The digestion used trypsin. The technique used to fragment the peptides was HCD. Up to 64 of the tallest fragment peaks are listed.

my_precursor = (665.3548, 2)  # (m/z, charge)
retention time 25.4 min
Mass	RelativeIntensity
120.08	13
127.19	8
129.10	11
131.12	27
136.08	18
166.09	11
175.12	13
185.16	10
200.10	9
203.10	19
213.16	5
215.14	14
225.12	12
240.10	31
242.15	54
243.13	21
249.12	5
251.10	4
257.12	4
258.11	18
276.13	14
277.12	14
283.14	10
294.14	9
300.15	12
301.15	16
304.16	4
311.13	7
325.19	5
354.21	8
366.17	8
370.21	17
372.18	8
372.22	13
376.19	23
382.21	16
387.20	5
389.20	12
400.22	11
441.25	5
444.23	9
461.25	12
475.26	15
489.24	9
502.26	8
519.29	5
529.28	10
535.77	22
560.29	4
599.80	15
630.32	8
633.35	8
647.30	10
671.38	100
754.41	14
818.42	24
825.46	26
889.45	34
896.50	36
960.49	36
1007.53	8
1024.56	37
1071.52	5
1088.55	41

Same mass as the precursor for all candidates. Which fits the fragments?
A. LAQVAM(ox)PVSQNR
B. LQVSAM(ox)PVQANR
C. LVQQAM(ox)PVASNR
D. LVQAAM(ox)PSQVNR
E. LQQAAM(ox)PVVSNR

Answer E: LQQAAM(ox)PVVSNR.

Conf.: 0.99
Assignments: y1 at 175.12; y3 at 376.19; y4 at 475.26; y6 at 671.38; y7 at 818.42; y8 at 889.45; y9 at 960.49; y10 at 1088.55; b2 at 242.15; b3 at 370.21; b4 at 441.25; y7-CH4SO at 754.41; y8-CH4SO at 825.46; y9-CH4SO at 896.50; y10-CH4SO at 1024.56; y10-NH3 at 1071.52; y10-H2O^2+ at 535.77; y11-H2O^2+ at 599.80; b2-NH3 at 225.12; precursor-CH4SO^2+ at 633.35; int. QA at 200.10; int. QQ at 257.12; int. VSN-H2O at 283.14; int. VSN at 301.15; int. VVSN at 400.22